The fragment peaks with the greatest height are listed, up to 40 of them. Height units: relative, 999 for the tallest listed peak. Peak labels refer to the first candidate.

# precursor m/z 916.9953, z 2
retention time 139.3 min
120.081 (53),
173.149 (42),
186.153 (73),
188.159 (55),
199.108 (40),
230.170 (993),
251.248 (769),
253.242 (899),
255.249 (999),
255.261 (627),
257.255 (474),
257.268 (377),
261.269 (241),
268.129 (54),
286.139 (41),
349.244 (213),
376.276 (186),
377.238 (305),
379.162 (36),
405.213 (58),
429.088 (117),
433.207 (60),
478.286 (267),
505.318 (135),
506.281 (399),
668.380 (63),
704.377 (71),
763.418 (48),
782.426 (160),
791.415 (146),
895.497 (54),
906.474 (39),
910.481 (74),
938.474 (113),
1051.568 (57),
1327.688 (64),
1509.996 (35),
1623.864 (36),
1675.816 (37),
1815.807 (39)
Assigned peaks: 230.170 -> whole tag, 506.281 -> b2, 377.238 -> b1, 478.286 -> a2, 349.244 -> a1, 376.276 -> y1, 782.426 -> y4, 791.415 -> b5, 505.318 -> y2, 938.474 -> b6, 910.481 -> a6, 704.377 -> b4, 1327.688 -> y9, 668.380 -> y3, 433.207 -> PTSF internal, 1051.568 -> b7, 895.497 -> y5, 268.129 -> PTS-H2O internal, 120.081 -> imm F, 763.418 -> a5, 286.139 -> PTS internal
Candidates:
- (tmt)-FEPTSFINYEK(tmt): very strong
PTMs: a TMT 6/10/11-plex tag on the N-terminus and a TMT 6/10/11-plex tag on K11
Molecular formula: C81[13C]8H131N15[15N]2O24
Precursor mass error: -0.1 ppm
Intensity explained: 42%
From protein: Aconitase 2, mitochondrial (A0A3Q2FJS2)
Residues: 30-40
Observed mass: 1831.976 Da
Residues whose order the peaks leave open: P3-T4

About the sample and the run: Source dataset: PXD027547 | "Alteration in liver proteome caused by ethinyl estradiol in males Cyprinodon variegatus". The sample originates from Cyprinodon variegatus. Sample details: run type: fraction series; material: liver; sex: male; TMT mix: 5 ethinyl estradiol 100 ng/L pools and 5 solvent control (DMSO) pools; time: 7 days exposure. The sample was digested using trypsin. The spectra were recorded on LTQ Orbitrap Elite.